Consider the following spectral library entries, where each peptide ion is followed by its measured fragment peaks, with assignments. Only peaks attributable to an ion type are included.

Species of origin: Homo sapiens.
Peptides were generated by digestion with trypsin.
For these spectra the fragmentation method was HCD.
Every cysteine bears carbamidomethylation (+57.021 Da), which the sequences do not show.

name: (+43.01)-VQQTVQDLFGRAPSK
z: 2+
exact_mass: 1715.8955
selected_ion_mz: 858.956
m_z: [120.081, 129.102, 130.086, 143.082, 147.113, 185.092, 212.103, 228.134, 230.114, 234.145, 244.093, 257.124, 271.140, 331.198, 340.161, 358.174, 399.201, 402.236, 457.242, 482.237, 500.246, 581.303, 615.355, 715.380, 762.426, 778.917, 779.403, 787.919, 875.510, 973.508, 990.527, 1100.583, 1101.574, 1118.594, 1217.664, 1300.694, 1315.669, 1318.714, 1429.741, 1446.766]
intensity: [0.26, 0.41, 0.25, 0.35, 0.46, 0.11, 0.13, 0.41, 0.15, 0.11, 0.06, 0.39, 0.49, 0.40, 0.19, 0.17, 0.13, 0.16, 0.11, 0.54, 0.23, 0.24, 0.55, 0.14, 0.45, 0.07, 0.24, 0.07, 0.67, 0.11, 0.64, 0.11, 0.31, 1.00, 0.50, 0.06, 0.10, 0.54, 0.12, 0.20]
ann: ["Imm-F", "y1-H2O", "y1-NH3", "b1", "y1", "int. PS", "int. QT-H2O", "int. VQ", "int. QT", "y2", "int. QD", "int. QQ", "b2", "y3", "int. QQT-H2O", "int. QQT", "b3", "y4", "int. QQTV", "b4-H2O", "b4", "b5-H2O", "y6", "y13-NH3^2+", "y7", "y14-H2O^2+", "y14-NH3^2+", "y14^2+", "y8", "y9-NH3", "y9", "y10-H2O", "y10-NH3", "y10", "y11", "y12-H2O", "b11", "y12", "y13-NH3", "y13"]
Reliability: high, 99%

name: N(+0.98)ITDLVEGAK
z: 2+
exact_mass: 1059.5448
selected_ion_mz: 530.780
m_z: [74.061, 84.045, 84.081, 86.097, 88.040, 101.071, 102.055, 129.066, 129.102, 130.086, 147.113, 185.165, 187.144, 189.087, 197.129, 200.139, 201.123, 213.159, 215.139, 217.081, 218.150, 229.118, 275.171, 286.139, 312.155, 330.166, 386.205, 404.214, 427.184, 429.232, 445.191, 503.283, 521.776, 558.278, 616.367, 731.393, 814.427, 832.440]
intensity: [0.05, 0.06, 0.08, 0.48, 0.04, 0.04, 0.03, 0.02, 0.12, 0.04, 0.09, 0.02, 0.02, 0.02, 0.02, 0.05, 1.00, 0.02, 0.02, 0.05, 0.03, 0.17, 0.12, 0.01, 0.02, 0.07, 0.03, 0.11, 0.01, 0.02, 0.02, 0.10, 0.03, 0.01, 0.13, 0.15, 0.02, 0.50]
ann: ["Imm-T", "Imm-E-H2O", "Imm-K-NH3", "Imm-L/I", "a1", "int. GA-CO", "Imm-E", "int. GA", "y1-H2O", "y1-NH3", "y1", "int. LV-CO", "int. IT-CO", "int. TD-CO", "int. IT-H2O", "y2-H2O", "a2", "int. LV", "int. IT", "int. TD", "y2", "b2", "y3", "int. VEG", "b3-H2O", "b3", "y4-H2O", "y4", "b4-H2O", "int. TDLV", "b4", "y5", "precursor-H2O^2+", "b5", "y6", "y7", "y8-H2O", "y8"]
Reliability: high, 99%

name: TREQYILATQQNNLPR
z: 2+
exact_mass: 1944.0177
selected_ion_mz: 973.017
m_z: [112.087, 157.108, 158.091, 175.119, 241.129, 255.145, 258.156, 272.171, 359.206, 368.227, 370.171, 385.254, 387.198, 482.271, 488.259, 498.228, 499.298, 515.259, 596.320, 613.343, 661.290, 678.324, 741.401, 774.379, 791.406, 837.433, 869.455, 887.447, 904.490, 922.495, 964.009, 964.504, 970.506, 1041.543, 1076.577, 1154.625, 1204.620, 1267.702, 1332.701, 1430.763, 1446.741, 1558.836, 1645.862, 1656.826, 1670.876, 1673.872, 1687.869]
intensity: [0.03, 0.02, 0.02, 0.11, 0.23, 0.29, 0.13, 0.32, 0.04, 0.03, 0.04, 0.12, 0.20, 0.03, 0.03, 0.13, 0.04, 0.03, 0.03, 0.11, 0.15, 0.06, 0.10, 0.05, 0.14, 0.05, 0.14, 0.04, 0.20, 0.09, 0.30, 1.00, 0.25, 0.50, 0.10, 0.48, 0.10, 0.17, 0.09, 0.14, 0.03, 0.15, 0.05, 0.05, 0.03, 0.20, 0.18]
ann: ["Imm-R-NH3", "y1-H2O", "y1-NH3", "y1", "b2-NH3", "y2-NH3", "b2", "y2", "a3", "y3-NH3", "b3-NH3", "y3", "b3", "y4-NH3", "b8^2+", "b4-NH3", "y4", "b4", "y5-NH3", "y5", "b5-NH3", "b5", "y6", "b6-NH3", "b6", "b14^2+", "y7", "b7-NH3", "b7", "y15^2+", "precursor-H2O^2+", "precursor-NH3^2+", "y8", "y9", "b9", "y10", "b10", "y11", "b11", "y12", "b12", "y13", "a14", "b14-NH3", "y14-NH3", "b14", "y14"]
Reliability: high, 99%

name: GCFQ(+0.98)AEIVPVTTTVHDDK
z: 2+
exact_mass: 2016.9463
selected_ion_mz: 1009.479
m_z: [110.072, 120.081, 129.103, 133.043, 147.113, 201.087, 218.060, 249.123, 253.093, 262.138, 277.119, 314.171, 330.129, 348.155, 365.128, 377.164, 413.240, 437.146, 453.210, 494.169, 496.215, 514.225, 565.206, 613.290, 676.234, 694.249, 714.344, 789.324, 807.333, 815.390, 906.405, 916.438, 1015.501, 1094.545, 1112.559, 1193.622, 1211.627, 1324.712, 1453.756, 1524.789]
intensity: [0.06, 0.19, 0.08, 0.04, 0.06, 0.04, 0.19, 0.03, 0.05, 0.05, 0.16, 0.04, 0.04, 0.11, 0.10, 0.04, 0.03, 0.05, 0.07, 0.08, 0.04, 0.30, 0.07, 0.08, 0.04, 0.16, 0.08, 0.04, 0.09, 0.08, 0.04, 0.11, 0.03, 0.08, 1.00, 0.04, 0.34, 0.16, 0.10, 0.09]
ann: ["Imm-H", "Imm-F", "y1-H2O", "Imm-C(cam)", "y1", "int. Q(+0.98)A", "b2", "int. FQ(+0.98)-CO", "int. HD", "y2", "int. FQ(+0.98)", "int. AEI", "int. Q(+0.98)AE", "int. FQ(+0.98)A", "b3", "y3", "int. AEIV", "int. CFQ(+0.98)", "int. TVHD", "b4", "y4-H2O", "y4", "b5", "y5", "b6-H2O", "b6", "y6", "b7-H2O", "b7", "y7", "b8", "y8", "y9", "y10-H2O", "y10", "y11-H2O", "y11", "y12", "y13", "y14"]
Reliability: high, 99%